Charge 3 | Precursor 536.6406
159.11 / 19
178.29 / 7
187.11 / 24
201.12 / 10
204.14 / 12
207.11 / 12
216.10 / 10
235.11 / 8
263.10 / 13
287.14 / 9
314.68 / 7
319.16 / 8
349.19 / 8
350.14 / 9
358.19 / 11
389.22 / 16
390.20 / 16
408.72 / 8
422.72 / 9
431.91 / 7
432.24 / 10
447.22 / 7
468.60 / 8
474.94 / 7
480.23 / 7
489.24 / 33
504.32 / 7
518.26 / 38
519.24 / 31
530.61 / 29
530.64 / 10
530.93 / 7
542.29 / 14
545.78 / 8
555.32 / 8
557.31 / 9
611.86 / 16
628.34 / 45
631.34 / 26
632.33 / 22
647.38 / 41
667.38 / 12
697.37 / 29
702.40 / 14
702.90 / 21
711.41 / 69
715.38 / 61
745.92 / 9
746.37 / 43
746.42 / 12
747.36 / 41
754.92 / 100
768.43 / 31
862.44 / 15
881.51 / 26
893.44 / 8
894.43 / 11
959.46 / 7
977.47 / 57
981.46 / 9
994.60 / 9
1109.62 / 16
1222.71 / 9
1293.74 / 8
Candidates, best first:
  VSQALDILTYTNK[Methyl]K (confidence 80%)
  VSQALDILTYTNKK[Methyl] (confidence 5%)
The site of the modification is ambiguous.
Source protein: Large ribosomal subunit protein uL22 (rplV, P61177)
Location: 29-42
Protein's organism: Escherichia coli
Interpreted peaks, taking the likeliest candidate: y13++ at 754.92 | y12++ at 711.41 | y11++ at 647.38 | y6 at 768.43 | y7 at 881.51 | b2 at 187.11 | y12-NH3++ at 702.90 | a2 at 159.11 | y10++ at 611.86 | y9 at 1109.62 | y12-H2O++ at 702.40 | y5 at 667.38 | y13-NH3++ at 746.42 | p-H2O+++ at 530.64 | int(SQA) at 287.14 | y10 at 1222.71 | y13-H2O++ at 745.92 | y8 at 994.60 | y9++ at 555.32 | y11 at 1293.74 | y4 at 504.32

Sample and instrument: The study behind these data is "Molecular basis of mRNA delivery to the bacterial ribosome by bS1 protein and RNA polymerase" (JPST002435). The material is from Escherichia coli. The study examines how the 30S ribosomal subunit is recruited to mRNAs by ribosomal protein bS1 and RNA polymerase, combining cryo-EM, single-molecule fluorescence and whole-cell cross-linking mass spectrometry. These runs are peptide size-exclusion fractions of one cross-linked E. coli sample enriched by RNA polymerase (RpoB) pull-down, each injected once or twice. Recorded for this sample: fraction: peptide SEC fraction 10. Proteins were cut into peptides with trypsin. Instrument = Orbitrap Fusion Lumos; fragmentation = HCD.